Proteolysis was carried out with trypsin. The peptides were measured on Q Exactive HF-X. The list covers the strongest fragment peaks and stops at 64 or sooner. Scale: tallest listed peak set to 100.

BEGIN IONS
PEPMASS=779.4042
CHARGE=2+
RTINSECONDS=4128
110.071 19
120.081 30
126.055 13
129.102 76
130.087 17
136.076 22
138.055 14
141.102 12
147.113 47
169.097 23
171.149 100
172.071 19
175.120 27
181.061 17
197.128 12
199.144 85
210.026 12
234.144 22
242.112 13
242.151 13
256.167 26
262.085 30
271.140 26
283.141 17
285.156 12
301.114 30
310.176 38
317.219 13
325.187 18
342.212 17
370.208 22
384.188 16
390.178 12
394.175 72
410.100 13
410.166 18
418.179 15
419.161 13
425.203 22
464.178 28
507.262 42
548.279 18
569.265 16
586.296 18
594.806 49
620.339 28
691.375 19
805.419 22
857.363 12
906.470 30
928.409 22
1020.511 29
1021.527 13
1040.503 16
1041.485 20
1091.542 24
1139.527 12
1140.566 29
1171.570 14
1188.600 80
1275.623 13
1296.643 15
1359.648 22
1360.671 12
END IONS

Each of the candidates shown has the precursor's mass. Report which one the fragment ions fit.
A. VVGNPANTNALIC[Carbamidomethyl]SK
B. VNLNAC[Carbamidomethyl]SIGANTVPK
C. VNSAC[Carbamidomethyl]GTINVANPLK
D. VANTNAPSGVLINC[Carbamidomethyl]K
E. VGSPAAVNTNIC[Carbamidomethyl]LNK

A fits best.

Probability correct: 99%
Peak labels:
129.10 y1-H2O
130.09 y1-NH3
141.10 internal PA-CO
147.11 y1
169.10 internal PA
171.15 a2
172.07 internal GN
199.14 b2
234.14 y2
256.17 b3
271.14 internal VGN
283.14 internal NPA
342.21 a4
370.21 b4
384.19 internal PANT
394.18 y3
507.26 y4
569.27 internal PANTNA
586.30 y11-NH3(2+)
594.81 y11(2+)
620.34 y5
691.38 y6
805.42 y7
906.47 y8
1020.51 y9
1091.54 y10
1171.57 y11-NH3
1188.60 y11
1359.65 y13